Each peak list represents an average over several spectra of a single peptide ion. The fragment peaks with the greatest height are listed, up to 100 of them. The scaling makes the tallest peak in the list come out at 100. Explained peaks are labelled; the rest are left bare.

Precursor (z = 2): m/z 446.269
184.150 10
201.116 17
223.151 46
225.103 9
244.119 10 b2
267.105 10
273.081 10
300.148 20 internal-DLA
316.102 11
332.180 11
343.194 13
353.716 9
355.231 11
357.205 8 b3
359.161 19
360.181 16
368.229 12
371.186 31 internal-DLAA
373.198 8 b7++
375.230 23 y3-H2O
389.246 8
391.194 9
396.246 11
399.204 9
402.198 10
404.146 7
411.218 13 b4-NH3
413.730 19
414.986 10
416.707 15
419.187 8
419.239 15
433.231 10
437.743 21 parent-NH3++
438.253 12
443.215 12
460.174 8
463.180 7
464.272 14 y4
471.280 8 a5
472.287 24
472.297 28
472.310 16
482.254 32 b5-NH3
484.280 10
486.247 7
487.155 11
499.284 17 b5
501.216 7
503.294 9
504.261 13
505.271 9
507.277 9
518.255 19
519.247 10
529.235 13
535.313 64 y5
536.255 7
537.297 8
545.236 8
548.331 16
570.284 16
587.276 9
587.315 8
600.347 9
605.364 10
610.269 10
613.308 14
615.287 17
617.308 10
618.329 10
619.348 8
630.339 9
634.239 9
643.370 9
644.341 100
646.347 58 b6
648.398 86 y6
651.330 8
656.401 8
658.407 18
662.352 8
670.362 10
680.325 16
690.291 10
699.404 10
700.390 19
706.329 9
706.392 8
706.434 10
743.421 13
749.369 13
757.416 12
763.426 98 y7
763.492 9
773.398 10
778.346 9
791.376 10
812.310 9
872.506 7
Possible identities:
* KDLAAFVK | 0.99
Chemical formula: C42H70N10O11
Residues the ladder does not order: none

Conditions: Sample organism: Zea mays. Spectra were acquired by CID fragmentation.